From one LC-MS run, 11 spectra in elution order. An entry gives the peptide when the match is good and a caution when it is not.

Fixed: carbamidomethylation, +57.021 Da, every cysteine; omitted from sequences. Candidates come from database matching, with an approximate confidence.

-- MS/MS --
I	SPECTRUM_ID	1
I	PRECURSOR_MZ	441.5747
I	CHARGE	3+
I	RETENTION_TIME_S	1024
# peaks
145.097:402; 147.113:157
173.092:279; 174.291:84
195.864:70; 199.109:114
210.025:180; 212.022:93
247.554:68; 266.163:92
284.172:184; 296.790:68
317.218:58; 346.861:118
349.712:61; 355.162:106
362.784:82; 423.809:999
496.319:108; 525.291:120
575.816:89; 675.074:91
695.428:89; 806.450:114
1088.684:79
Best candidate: TATPEQAQLVHK
Chance of being right: 99%
Could also be: none found
Theoretical neutral mass: 1321.6990 Da
Explained intensity: 45%
Labelled peaks: 145.10 = a2 | 147.11 = y1 | 173.09 = b2 | 266.16 = y2-18 | 284.17 = y2 | 355.16 = int(PEQ) | 496.32 = y4 | 525.29 = y9(2+) | 575.82 = y10(2+) | 695.43 = y6 | 806.45 = y7-17

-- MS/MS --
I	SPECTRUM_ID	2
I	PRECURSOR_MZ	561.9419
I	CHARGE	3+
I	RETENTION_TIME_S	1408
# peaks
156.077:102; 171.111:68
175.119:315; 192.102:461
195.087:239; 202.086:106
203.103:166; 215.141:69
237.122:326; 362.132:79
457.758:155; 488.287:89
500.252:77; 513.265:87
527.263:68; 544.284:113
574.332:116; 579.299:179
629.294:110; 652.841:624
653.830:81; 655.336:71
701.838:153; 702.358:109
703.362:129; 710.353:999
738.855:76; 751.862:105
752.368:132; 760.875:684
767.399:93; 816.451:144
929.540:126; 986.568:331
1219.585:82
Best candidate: YTDFNEVREQINR
Chance of being right: 99%
Could also be: none found
Theoretical neutral mass: 1682.8012 Da
Explained intensity: 55%
Labelled peaks: 175.12 = y1 | 237.12 = a2 | 362.13 = b3-18 | 457.76 = y7(2+) | 579.30 = y9(2+) | 652.84 = y10(2+) | 701.84 = y11-17(2+) | 710.35 = y11(2+) | 751.86 = y12-18(2+) | 752.37 = y12-17(2+) | 760.88 = y12(2+)

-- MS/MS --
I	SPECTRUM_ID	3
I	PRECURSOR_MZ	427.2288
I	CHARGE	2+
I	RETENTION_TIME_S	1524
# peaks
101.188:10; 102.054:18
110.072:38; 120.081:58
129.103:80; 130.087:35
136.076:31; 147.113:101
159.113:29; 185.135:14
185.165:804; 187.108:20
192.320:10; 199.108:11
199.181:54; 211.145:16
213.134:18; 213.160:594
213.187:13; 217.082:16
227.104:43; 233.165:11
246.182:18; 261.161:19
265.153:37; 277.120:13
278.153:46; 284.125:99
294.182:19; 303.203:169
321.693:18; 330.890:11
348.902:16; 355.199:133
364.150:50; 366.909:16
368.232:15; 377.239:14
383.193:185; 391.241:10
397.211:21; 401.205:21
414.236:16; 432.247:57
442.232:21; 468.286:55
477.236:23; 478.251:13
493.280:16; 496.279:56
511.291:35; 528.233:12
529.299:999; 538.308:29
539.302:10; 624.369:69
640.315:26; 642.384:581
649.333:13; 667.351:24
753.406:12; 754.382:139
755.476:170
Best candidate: VSEFLMK
Chance of being right: 90%
Could also be: none found
Theoretical neutral mass: 852.4415 Da
Explained intensity: 11%
Labelled peaks: 102.05 = imm E | 120.08 = imm F | 129.10 = y1-18 | 130.09 = y1-17 | 147.11 = y1 | 159.11 = a2 | 187.11 = b2 | 278.15 = y2 | 391.24 = y3 | 538.31 = y4 | 649.33 = y5-18 | 667.35 = y5 | 754.38 = y6
Likely co-fragmented peptide: VLIPEGVK [z=2] - 213.16 = b2 | 246.18 = y2 | 303.20 = y3 | 432.25 = y4 | 529.30 = y5 | 642.38 = y6

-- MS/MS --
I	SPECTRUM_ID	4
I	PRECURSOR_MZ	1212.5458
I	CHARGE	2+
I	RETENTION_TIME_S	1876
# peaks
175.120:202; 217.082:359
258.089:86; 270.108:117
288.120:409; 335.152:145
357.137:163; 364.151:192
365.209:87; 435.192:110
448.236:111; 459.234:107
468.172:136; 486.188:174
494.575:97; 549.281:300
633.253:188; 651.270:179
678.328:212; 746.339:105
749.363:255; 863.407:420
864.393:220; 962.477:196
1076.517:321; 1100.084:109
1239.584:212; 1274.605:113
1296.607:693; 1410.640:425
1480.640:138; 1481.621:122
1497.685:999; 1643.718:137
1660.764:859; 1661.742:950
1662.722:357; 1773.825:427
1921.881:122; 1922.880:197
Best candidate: SEASEFLYSNGYNVNAETLCR
Chance of being right: 99%
Could also be: none found
Theoretical neutral mass: 2423.0700 Da
Explained intensity: 64%
Labelled peaks: 175.12 = y1 | 217.08 = b2 | 270.11 = b3-18 | 288.12 = b3 | 335.15 = y2 | 364.15 = int(SEF) | 435.19 = int(ASEF) | 448.24 = y3 | 486.19 = b5-18 | 549.28 = y4 | 633.25 = b6-18 | 651.27 = b6 | 678.33 = y5 | 746.34 = b7-18 | 749.36 = y6 | 863.41 = y7 | 962.48 = y8 | 1076.52 = y9 | 1239.58 = y10 | 1296.61 = y11 | 1410.64 = y12 | 1497.69 = y13 | 1643.72 = y14-17 | 1773.83 = y15

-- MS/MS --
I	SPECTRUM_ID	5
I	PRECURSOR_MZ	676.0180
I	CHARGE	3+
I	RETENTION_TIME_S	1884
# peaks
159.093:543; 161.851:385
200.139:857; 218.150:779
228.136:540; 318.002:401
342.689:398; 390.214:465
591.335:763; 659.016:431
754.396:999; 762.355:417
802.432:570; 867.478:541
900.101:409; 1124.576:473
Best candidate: KLMFAYINNENEELVAK
Chance of being right: 90%
Could also be: none found
Theoretical neutral mass: 2025.0241 Da
Explained intensity: 56%
Labelled peaks: 200.14 = y2-18 | 218.15 = y2 | 228.14 = int(IN) | 591.34 = b5 | 754.40 = b6 | 802.43 = y7 | 867.48 = b7

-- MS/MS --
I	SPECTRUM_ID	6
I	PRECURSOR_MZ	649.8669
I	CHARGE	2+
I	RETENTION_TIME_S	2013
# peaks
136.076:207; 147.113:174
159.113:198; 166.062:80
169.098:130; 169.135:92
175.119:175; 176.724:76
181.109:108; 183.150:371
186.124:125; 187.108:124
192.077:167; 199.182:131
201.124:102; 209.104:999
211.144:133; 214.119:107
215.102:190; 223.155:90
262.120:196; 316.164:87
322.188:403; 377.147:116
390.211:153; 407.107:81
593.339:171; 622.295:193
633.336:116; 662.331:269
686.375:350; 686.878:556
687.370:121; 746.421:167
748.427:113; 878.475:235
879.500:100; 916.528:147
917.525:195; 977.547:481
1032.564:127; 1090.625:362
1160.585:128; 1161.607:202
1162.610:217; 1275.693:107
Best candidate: AHIVGIDIFTGR
Chance of being right: 90%
Could also be: none found
Theoretical neutral mass: 1297.7143 Da
Explained intensity: 33%
Labelled peaks: 175.12 = y1 | 181.11 = a2 | 209.10 = b2 | 316.16 = y3-17 | 322.19 = b3 | 593.34 = y5 | 878.48 = y8 | 977.55 = y9 | 1090.63 = y10

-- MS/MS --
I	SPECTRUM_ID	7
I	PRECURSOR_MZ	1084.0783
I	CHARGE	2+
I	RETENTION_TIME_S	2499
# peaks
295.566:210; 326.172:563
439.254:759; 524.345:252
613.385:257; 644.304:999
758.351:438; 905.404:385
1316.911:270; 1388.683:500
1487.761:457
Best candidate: IPIDIQVGDVVIFNPNDGNK
Chance of being right: 90%
Could also be: none found
Theoretical neutral mass: 2166.1321 Da
Explained intensity: 81%
Labelled peaks: 326.17 = int(PID) | 439.25 = b4 | 644.30 = y6 | 758.35 = y7 | 905.40 = y8 | 1388.68 = y13 | 1487.76 = y14

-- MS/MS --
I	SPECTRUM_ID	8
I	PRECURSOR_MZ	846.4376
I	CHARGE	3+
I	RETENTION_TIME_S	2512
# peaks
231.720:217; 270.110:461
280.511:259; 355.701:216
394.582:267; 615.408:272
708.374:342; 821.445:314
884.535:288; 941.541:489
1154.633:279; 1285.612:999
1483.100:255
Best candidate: VRDLVSTLGPDVSDDFLEQLYR
Chance of being right: 60%
Could also be: something unlisted, 40%
Labelled peaks: 270.11 = int(GPD) | 708.37 = y5 | 821.45 = y6 | 884.54 = b8 | 941.54 = b9 | 1285.61 = y10

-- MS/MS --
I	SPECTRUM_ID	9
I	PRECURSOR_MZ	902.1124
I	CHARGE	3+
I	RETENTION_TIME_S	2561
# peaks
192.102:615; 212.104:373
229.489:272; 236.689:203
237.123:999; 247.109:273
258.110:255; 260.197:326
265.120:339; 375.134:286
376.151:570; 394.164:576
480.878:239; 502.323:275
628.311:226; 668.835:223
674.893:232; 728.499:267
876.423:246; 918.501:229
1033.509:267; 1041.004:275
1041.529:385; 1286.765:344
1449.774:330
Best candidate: YTEMVNMEQEYLDSDKLIELLK
Chance of being right: 90%
Could also be: none found
Theoretical neutral mass: 2703.3023 Da
Explained intensity: 55%
Labelled peaks: 237.12 = a2 | 247.11 = b2-18 | 258.11 = int(EQ) | 260.20 = y2 | 265.12 = b2 | 375.13 = int(NME) | 376.15 = b3-18 | 394.16 = b3 | 502.32 = y4 | 728.50 = y6 | 918.50 = y15(2+) | 1286.77 = y11

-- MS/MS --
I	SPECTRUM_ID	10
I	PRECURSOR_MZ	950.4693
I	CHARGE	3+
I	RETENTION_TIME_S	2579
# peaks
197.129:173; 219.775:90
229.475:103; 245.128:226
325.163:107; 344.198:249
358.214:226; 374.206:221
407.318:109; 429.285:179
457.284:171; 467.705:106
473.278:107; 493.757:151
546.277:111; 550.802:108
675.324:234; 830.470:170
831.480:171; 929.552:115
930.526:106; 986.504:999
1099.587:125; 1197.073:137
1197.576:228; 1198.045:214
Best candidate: VPFLPLYVTTCDNDDLPTLEFHSR
Chance of being right: 90%
Could also be: none found
Theoretical neutral mass: 2848.3742 Da
Explained intensity: 81%
Labelled peaks: 197.13 = b2 | 245.13 = y2-17 | 344.20 = b3 | 358.21 = int(PFL) | 374.21 = int(PLY) | 429.29 = a4 | 457.28 = b4 | 473.28 = int(PLYV) | 493.76 = y8(2+) | 546.28 = y4 | 675.32 = y5 | 830.47 = b7 | 831.48 = b7 iso1 | 929.55 = b8 | 986.50 = y8 | 1099.59 = y9 | 1197.07 = y20(2+) | 1197.58 = y10-17

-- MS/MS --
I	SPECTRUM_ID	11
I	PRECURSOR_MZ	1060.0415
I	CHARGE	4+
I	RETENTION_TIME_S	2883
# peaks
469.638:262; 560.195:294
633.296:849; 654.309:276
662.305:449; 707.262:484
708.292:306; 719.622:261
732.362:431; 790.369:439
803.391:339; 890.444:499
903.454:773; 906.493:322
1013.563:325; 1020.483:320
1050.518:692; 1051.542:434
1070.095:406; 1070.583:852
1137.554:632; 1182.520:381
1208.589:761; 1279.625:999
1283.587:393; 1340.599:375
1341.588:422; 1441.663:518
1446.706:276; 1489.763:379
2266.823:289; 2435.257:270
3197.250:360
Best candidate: VDLPIISEKDKNDILNFAIPMGCNFIAASFIQSADDVR
Chance of being right: 60%
Could also be: something unlisted, 40%
Labelled peaks: 560.20 = int(PMGCN) | 662.31 = y6 | 707.26 = int(PMGCNF) | 790.37 = y7 | 903.45 = y8 | 1050.52 = y9 | 1070.10 = b19(2+) | 1137.55 = y10 | 1208.59 = y11 | 1279.63 = y12

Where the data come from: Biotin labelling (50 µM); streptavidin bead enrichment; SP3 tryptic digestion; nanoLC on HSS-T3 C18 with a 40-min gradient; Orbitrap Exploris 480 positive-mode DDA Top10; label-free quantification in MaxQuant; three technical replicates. The sample: organism: Plasmodium falciparum; strain: NF54; extract: streptavidin pull-down of biotinylated proteins; method: nanoLC-MS/MS Orbitrap Exploris 480 DDA positive mode. The proteins underwent trypsin digestion. Fragmentation mode: HCD.